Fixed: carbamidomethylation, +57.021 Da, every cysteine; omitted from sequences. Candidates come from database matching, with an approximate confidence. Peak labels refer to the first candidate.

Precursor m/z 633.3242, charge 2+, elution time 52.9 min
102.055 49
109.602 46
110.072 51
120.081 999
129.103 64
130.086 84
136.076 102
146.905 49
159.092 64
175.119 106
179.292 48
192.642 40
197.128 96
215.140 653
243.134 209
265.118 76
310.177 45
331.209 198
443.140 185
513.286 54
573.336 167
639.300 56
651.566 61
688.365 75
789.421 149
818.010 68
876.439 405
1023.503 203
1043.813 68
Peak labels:
y1 +R: 175.119
y3 +GV: 331.209
y5 +IE: 573.336
y6 +D: 688.365
y8 +ST: 876.439
y9 +F: 1023.503
b2 +EL: 243.134
a1: 102.055
a2: 215.140
imm(F): 120.081
Top hit: ELFSTDIEGVR
Conf.: very high
Not ruled out: n/a
Formula: C55H88N14O20
Theoretical neutral mass: 1264.6299 Da
Precursor mass error: +3.1 ppm
Bond coverage: 6 of 10
From protein: phenylalanine--tRNA ligase (HMPREF9195_00394, A0AA87TFL4)
Observed mass: 1264.634 Da
Order not fixed by the main ion series: E1-L2, S4-T5, I7-E8, G9-V10

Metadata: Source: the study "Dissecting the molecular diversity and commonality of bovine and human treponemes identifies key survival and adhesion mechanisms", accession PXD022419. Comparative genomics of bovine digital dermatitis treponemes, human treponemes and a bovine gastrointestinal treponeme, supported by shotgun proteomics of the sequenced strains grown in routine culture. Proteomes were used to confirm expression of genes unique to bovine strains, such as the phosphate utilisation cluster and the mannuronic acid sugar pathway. Sample conditions: material: cell pellet. enzyme=trypsin. The experiment used Q Exactive as its mass spectrometer.